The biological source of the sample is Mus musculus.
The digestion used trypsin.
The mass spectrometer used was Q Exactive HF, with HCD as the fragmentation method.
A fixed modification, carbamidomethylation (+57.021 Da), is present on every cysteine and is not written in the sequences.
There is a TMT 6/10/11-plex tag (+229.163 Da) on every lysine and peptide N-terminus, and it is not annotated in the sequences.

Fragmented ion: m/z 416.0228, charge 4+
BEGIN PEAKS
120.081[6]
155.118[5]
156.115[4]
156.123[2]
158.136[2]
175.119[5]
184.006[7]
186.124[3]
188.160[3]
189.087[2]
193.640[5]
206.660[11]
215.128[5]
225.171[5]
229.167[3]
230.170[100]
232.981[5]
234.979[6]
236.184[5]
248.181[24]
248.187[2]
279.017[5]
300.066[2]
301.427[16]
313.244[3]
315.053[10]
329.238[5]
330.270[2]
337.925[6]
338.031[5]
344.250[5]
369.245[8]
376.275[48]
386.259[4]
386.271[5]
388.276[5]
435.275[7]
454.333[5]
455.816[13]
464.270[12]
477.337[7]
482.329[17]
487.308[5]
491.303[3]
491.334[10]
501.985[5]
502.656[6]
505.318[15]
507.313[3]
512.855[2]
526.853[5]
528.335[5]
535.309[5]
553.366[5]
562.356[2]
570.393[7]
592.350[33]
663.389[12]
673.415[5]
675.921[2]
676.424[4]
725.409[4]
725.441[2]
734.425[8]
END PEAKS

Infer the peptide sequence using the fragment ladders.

The precursor, m/z 416.0228 with charge state 4+, has neutral mass 1660.062 Da.

With water plus a proton (19.018) as the starting point, the y ladder from the C-terminus reads:
y1 376.275: +357.257 = K(+229.16)
y2 505.318: +129.043 = E
y3 592.350: +87.032 = S
y4 663.389: +71.039 = A
y5 734.425: +71.036 = A
Between the last y ion and the whole peptide (MH+): 926.64 = an unassigned stretch

Reading the b ions from the N-terminus, with a proton (1.007) as the start:
b1 386.271: +385.264 = R with the terminal +229.16
b3 570.393: +184.122 = a gap that fits A + L/I (order open)

Given the precursor mass, the b ion at 570.393 and the y ion at 734.425 break bonds that are 357.26 apart: K(+229.16)

Result: R[184.122]KAASEK, incomplete where a mass is shown.

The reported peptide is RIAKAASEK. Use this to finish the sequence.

184.122: IA, 184.121 by calculation
The whole peptide comes to 1660.060 Da, against 1660.062 measured.

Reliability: confident, 99%
Peak annotations: 376.275 y1, 505.318 y2, 592.350 y3, 663.389 y4, 734.425 y5, 386.271 b1, 193.640 b1^2+, 570.393 b3, 386.259 b7^3+, 487.308 y2-H2O, 482.329 b2-NH3, 553.366 b3-NH3, 455.816 b4-NH3^2+, 491.334 b5-NH3^2+, 526.853 b6-NH3^2+, 230.170 cleaved tag